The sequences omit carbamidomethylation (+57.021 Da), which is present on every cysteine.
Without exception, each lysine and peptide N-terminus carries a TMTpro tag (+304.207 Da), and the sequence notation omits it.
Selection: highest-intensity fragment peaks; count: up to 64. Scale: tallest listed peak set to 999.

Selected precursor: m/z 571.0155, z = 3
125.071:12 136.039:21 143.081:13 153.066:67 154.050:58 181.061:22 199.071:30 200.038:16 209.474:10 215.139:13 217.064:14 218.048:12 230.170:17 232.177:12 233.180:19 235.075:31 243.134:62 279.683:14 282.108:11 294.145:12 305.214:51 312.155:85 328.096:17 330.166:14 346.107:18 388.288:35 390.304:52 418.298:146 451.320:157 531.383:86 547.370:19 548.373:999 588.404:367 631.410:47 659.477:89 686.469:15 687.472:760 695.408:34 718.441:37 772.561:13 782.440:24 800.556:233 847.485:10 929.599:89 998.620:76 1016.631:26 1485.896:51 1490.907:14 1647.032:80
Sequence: ILGVLESM(+15.99)PK
Match probability: 99%
Theoretical neutral mass: 1710.0247 Da; Precursor mass error: -0.0 ppm; Share of listed intensity explained: 85%; Cleavages seen: 9 of 9; Protein's organism: Python bivittatus; Order not fixed by the main ion series: none
What each peak is:
mz,ion
451.320,y1
548.373,y2
695.408,y3
782.440,y4
418.298,b1
531.383,b2
588.404,b3
687.472,b4
800.556,b5
929.599,b6
1016.631,b7
631.410,y3-CH4SO
718.441,y4-CH4SO
847.485,y5-CH4SO
998.620,b7-H2O
390.304,a1
659.477,a4
772.561,a5
215.139,internal LE-CO
217.064,internal SM(+15.99)-H2O
235.075,internal SM(+15.99)
243.134,internal LE
312.155,internal LES-H2O
330.166,internal LES
305.214,tag ion

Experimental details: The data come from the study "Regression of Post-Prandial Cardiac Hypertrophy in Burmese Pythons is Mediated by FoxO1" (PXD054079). The sample was taken from Python bivittatus. Recorded for this sample: material: heart ventricle tissue; mixed: pooled feeding timepoints (TMT multiplex). Proteolysis was carried out with trypsin. Mass spectrometer: Q Exactive HF-X. Fragments with a clear isotope pattern were recalculated as singly charged ions.